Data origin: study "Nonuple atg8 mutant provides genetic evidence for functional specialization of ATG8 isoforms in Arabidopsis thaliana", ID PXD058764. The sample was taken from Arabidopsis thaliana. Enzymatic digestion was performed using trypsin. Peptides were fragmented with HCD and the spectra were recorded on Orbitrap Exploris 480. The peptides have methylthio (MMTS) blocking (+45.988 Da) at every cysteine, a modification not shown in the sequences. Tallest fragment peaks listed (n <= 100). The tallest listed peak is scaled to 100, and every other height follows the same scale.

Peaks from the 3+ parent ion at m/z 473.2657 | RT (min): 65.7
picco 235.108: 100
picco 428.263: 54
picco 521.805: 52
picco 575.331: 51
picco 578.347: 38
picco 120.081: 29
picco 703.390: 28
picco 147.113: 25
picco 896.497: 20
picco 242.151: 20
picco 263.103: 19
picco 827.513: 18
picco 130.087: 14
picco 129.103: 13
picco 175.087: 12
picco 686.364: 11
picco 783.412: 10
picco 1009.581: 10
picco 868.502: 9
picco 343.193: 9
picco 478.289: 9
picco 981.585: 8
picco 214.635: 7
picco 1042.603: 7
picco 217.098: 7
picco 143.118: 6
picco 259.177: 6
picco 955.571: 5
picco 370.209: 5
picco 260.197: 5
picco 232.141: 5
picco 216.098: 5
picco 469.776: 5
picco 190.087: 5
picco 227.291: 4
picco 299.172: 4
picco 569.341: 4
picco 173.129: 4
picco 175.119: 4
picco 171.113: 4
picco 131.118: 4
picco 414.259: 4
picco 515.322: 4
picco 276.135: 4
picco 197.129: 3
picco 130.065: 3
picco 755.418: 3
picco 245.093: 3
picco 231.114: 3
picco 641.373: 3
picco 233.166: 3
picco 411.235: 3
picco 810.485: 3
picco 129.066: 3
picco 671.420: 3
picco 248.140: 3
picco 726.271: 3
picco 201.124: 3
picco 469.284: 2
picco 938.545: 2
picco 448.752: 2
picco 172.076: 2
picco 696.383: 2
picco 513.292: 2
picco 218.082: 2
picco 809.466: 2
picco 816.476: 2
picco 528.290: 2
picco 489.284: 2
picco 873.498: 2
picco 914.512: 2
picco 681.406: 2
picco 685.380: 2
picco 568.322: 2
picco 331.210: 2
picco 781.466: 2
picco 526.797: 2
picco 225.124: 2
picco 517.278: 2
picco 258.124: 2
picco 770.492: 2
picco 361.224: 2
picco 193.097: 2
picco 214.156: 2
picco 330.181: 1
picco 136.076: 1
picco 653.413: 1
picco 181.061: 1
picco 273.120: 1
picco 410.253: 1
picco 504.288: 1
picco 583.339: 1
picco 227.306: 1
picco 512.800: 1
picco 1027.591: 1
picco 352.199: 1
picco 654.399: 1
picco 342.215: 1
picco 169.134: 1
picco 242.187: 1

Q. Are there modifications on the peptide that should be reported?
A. No, none.

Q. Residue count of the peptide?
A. The peptide has 13 residues.

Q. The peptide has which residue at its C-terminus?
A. Lysine, symbol K.

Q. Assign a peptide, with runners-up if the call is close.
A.
1. DFLSQGVRPSALK (0.99)

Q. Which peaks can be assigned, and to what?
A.
147.113,y1
260.197,y2
515.322,y5
671.420,y6
770.492,y7
827.513,y8
414.259,y8^2
955.571,y9
478.289,y9^2
1042.603,y10
521.805,y10^2
578.347,y11^2
263.103,b2
129.103,y1-H2O
130.087,y1-NH3
242.187,y2-H2O
201.124,y4-NH3^2
653.413,y6-H2O
654.399,y6-NH3
810.485,y8-NH3
938.545,y9-NH3
469.284,y9-H2O^2
469.776,y9-NH3^2
512.800,y10-H2O^2
513.292,y10-NH3^2
569.341,y11-H2O^2
245.093,b2-H2O
235.108,a2
216.098,internal SQ
273.120,internal SQG
410.253,internal GVRP
120.081,Imm-F